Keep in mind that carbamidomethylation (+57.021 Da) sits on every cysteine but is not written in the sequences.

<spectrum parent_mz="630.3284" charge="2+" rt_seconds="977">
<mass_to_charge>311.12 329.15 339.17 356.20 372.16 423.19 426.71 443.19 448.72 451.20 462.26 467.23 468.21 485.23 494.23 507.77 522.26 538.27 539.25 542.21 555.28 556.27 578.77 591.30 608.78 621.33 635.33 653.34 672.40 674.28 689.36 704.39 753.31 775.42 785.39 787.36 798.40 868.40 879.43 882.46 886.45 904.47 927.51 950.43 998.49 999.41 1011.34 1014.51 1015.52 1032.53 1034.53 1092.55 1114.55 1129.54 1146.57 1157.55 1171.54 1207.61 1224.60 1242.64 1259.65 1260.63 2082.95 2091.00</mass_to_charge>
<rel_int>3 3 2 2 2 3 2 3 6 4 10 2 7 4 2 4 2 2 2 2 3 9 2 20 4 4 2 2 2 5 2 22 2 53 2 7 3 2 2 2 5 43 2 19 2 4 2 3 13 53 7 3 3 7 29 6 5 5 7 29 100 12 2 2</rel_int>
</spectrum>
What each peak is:
| m/z | ion |
|---|---|
| 462.26 | y4 |
| 591.30 | y5 |
| 704.39 | y6 |
| 775.42 | y7 |
| 904.47 | y8 |
| 1032.53 | y9 |
| 1146.57 | y10 |
| 356.20 | b3 |
| 485.23 | b4 |
| 798.40 | b7 |
| 1014.51 | y9-18 |
| 1129.54 | y10-17 |
| 339.17 | b3-17 |
| 467.23 | b4-18 |
| 468.21 | b4-17 |
| 538.27 | b5-18 |
| 539.25 | b5-17 |
| 621.33 | precursor-18^2+ |
| 1259.65 | precursor |
| 329.15 | int(QEA) |
| 372.16 | int(NQE) |
| 443.19 | int(NQEA) |
Likeliest peptide: LNQEALETVDK
Certainty: very high, 99%
Modifications: none; Molecular formula: C53H90N14O21; Explained intensity: 65%; Precursor neutral mass: 1258.642 Da; Order not shown by the fragments: T8-K11

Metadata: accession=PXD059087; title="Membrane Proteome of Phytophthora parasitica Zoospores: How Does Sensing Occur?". Taxonomy: Phytophthora nicotianae. Experimental condition: material: zoospore flagella membrane fraction; time: zoospore stage; medium: V8 liquid medium, then 2% water agar for 7 days, zoospores released in water; extract: membrane-enriched (Mem-PER), SDS-PAGE gel band in-gel tryptic digest. Proteins were digested with trypsin. The instrument in this experiment was timsTOF Pro.